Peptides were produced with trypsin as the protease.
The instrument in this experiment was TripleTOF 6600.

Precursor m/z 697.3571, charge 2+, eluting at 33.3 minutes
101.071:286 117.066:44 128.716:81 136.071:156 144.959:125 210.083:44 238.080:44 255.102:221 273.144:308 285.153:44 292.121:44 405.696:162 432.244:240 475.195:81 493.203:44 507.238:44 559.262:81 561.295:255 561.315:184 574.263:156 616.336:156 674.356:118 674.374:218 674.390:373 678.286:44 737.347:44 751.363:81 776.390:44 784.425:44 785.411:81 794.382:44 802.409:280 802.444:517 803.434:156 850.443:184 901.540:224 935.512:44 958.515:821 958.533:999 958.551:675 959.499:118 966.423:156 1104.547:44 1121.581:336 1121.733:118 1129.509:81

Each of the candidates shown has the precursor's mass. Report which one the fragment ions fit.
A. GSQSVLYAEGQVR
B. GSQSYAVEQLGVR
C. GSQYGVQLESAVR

C, namely GSQYGVQLESAVR.

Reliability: confident, 99%
Peak assignments: 432.244 (y4), 561.295 (y5), 674.390 (y6), 802.444 (y7), 901.540 (y8), 958.533 (y9), 1121.581 (y10), 493.203 (b5), 784.425 (y7-H2O), 785.411 (y7-NH3), 1104.547 (y10-NH3), 616.336 (y11-H2O(2+)), 255.102 (b3-H2O), 475.195 (b5-H2O), 574.263 (b6-H2O), 117.066 (a2), 285.153 (int GVQ), 101.071 (imm(Q)), 803.434 (y7 M+1)